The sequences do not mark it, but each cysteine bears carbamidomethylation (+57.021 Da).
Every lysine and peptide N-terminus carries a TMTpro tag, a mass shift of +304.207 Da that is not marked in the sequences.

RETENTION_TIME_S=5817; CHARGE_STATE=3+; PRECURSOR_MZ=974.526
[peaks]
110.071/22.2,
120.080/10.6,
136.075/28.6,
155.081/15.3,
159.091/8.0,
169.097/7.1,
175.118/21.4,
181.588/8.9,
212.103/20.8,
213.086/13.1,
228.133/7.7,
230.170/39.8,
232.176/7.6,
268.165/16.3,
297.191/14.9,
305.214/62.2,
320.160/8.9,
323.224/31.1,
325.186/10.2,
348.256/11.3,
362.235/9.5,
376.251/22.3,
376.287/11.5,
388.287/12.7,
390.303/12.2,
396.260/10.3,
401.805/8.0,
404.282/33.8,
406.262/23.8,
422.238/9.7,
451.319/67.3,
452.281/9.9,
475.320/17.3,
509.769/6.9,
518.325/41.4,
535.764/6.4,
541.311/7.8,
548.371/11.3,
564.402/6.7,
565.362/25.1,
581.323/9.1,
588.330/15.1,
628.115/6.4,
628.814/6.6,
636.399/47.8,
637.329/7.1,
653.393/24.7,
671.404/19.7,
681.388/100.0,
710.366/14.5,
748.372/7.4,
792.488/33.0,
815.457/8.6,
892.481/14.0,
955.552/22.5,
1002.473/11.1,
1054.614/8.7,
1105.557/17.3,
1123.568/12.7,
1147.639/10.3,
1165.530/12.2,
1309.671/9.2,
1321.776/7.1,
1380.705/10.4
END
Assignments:
451.319 → y1
565.362 → y2
636.399 → y3
792.488 → y5
955.552 → y6
1054.614 → y7
1321.776 → y10
404.282 → b1
518.325 → b2
681.388 → b3
892.481 → b5
1123.568 → b8
1309.671 → b10
1380.705 → b11
1105.557 → b8-H2O
376.287 → a1
653.393 → a3
155.081 → int(GP)
212.103 → int(PN)
228.133 → int(GVA)
268.165 → int(PGL)
320.160 → int(VYG)
325.186 → int(GPGL)
136.075 → Imm-Y
305.214 → cleaved tag
Suggested sequence: VNYPNSGSVSAYGPGLVYGVANK
ID confidence: 99%
Other candidates: n/a
Calculated mass: 2920.5580 Da
Intensity explained: 57%
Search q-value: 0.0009
Source protein: Filamin-B (Flnb, Q80X90)
Taxon: Mus musculus

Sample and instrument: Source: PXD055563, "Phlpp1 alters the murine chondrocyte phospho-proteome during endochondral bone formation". Sample organism: Mus musculus. Cleaved with trypsin. Mass spectrometer used: Orbitrap Fusion Lumos.